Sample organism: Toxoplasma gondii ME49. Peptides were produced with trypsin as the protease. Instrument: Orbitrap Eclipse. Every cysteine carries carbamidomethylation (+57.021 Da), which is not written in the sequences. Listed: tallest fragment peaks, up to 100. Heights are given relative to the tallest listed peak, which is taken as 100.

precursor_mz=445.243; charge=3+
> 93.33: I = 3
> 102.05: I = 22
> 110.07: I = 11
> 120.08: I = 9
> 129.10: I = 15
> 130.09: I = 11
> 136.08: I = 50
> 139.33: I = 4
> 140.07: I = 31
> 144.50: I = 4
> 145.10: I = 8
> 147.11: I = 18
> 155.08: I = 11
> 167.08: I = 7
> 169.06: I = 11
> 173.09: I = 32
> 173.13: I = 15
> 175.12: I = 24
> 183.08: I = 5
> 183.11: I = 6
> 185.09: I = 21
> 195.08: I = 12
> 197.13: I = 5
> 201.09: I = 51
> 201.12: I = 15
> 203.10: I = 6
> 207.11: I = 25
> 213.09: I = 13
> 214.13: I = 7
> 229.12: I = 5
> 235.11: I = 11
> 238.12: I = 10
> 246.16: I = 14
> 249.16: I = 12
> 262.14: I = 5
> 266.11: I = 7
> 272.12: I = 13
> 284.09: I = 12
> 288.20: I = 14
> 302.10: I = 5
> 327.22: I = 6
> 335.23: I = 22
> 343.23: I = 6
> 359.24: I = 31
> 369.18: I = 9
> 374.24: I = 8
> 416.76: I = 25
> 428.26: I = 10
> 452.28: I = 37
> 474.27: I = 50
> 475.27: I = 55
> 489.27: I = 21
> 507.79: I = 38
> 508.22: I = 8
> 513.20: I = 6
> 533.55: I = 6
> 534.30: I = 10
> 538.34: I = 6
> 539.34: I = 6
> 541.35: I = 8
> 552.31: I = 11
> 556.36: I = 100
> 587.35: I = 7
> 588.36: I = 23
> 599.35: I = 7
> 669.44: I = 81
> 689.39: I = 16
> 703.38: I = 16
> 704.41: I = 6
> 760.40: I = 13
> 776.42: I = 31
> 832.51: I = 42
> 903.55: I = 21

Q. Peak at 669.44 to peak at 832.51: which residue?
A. The two peaks differ by 163.07; this matches tyrosine (Y), residue mass 163.06.

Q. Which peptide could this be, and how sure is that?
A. ETAEAYIGRPVK (secure)

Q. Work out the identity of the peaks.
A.
147.11	y1+
343.23	y3+
556.36	y5+
669.44	y6+
335.23	y6++
832.51	y7+
416.76	y7++
903.55	y8+
452.28	y8++
552.31	y10++
129.10	y1-H2O+
130.09	y1-NH3+
539.34	y5-NH3+
507.79	y9-H2O++
213.09	b2-H2O+
102.05	a1+
203.10	a2+
272.12	internal AEA
327.22	internal IGR
136.08	imm(Y)
Another precursor seems to contribute: EGDLDLAR, 2+, precursor 444.73. Ions: y1+ 175.12, y2+ 246.16, b3+ 302.10, y3+ 359.24, y4+ 474.27, y5+ 587.35